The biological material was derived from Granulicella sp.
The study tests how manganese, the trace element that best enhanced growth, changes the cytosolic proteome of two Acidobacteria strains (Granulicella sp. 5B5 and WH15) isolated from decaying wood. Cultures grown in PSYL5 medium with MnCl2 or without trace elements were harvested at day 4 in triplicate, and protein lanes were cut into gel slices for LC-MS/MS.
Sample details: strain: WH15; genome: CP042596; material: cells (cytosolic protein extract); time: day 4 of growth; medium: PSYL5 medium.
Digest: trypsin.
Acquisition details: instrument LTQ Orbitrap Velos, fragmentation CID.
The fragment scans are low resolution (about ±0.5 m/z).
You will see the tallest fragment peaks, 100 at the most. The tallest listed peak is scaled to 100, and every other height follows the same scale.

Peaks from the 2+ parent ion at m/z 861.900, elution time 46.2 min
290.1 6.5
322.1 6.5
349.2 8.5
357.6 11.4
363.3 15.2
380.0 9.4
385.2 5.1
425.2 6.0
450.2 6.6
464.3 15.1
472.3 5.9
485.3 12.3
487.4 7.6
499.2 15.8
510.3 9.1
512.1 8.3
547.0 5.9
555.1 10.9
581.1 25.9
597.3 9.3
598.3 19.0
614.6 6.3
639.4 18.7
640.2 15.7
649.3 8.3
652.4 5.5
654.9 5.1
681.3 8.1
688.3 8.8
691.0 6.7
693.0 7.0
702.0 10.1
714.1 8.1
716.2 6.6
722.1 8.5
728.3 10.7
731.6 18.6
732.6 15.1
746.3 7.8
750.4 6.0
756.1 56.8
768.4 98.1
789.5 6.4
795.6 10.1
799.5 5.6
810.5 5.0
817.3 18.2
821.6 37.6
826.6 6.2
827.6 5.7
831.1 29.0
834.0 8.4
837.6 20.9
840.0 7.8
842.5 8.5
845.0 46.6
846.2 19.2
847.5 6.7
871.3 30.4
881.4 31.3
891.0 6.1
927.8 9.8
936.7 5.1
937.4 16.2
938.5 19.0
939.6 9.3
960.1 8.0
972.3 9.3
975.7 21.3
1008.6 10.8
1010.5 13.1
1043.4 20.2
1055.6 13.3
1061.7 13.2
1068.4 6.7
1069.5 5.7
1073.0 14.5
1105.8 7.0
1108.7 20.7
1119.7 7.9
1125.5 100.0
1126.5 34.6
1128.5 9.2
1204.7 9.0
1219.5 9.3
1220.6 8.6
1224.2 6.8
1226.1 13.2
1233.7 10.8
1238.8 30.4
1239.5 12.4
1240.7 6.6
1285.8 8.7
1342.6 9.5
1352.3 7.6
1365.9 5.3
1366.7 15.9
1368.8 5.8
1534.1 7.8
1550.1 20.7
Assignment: VNE[+14.0157]QIDEIEEM[+15.9949]TSR (prob. 0.85)
PTMs: methylation on E3 and oxidation on M11
Molecular formula: C69H115N19O30S
Intensity explained: 31%
Backbone bonds with an ion: 9 of 13
Measured neutral mass: 1721.785 Da
Assigned peaks:
y9	1125.5
y6	768.4
y9 isotope	1126.5
y7	881.4
y10	1238.8
b5	598.3
b8-17	938.5
y5	639.4
y11	1366.7
y3	363.3
y8	1010.5
b4	485.3
b11-18	1342.6
b8-17 isotope	939.6
y4	510.3
b7	842.5
y6-18	750.4